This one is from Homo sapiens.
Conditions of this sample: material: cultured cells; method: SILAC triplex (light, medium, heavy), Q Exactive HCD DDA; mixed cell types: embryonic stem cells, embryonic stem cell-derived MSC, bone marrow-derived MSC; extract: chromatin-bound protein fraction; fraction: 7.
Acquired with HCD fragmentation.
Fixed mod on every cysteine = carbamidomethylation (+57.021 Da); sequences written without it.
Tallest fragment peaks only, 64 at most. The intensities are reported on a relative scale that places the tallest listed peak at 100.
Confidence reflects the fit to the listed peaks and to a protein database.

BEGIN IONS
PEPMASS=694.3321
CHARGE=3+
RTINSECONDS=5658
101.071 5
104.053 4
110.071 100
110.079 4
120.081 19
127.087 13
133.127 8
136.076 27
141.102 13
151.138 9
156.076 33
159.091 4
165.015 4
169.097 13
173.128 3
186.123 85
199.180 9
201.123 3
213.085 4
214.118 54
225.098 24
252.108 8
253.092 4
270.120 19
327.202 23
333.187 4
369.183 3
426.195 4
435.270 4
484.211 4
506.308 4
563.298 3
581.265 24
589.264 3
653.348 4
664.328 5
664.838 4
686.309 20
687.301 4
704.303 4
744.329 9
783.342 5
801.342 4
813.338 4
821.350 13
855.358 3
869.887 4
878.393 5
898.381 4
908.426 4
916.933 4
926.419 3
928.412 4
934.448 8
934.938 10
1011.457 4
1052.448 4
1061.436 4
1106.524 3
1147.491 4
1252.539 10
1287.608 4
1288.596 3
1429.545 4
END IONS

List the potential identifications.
{"NVIIWGNHSSTQYPDVNH": "99%"}

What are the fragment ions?
imm(Q) (101.071), imm(H) (110.071), imm(Y) (136.076), y1 (156.076), imm(W) (159.091), a2 (186.123), int PD (213.085), b2 (214.118), int HS (225.098), y2-H2O (252.108), y2-NH3 (253.092), y2 (270.120), b3 (327.202), y3 (369.183), int PDVN (426.195), y4 (484.211), y5 (581.265), y6 (744.329), y14 2+ (821.350), y7-NH3 (855.358), y16 2+ (934.448), y10 (1147.491)

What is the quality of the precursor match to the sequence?
m/z calculated: 694.3327. Resulting error: -0.9 ppm.

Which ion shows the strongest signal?
m/z 110.071, ion imm(H), the immonium ion of histidine.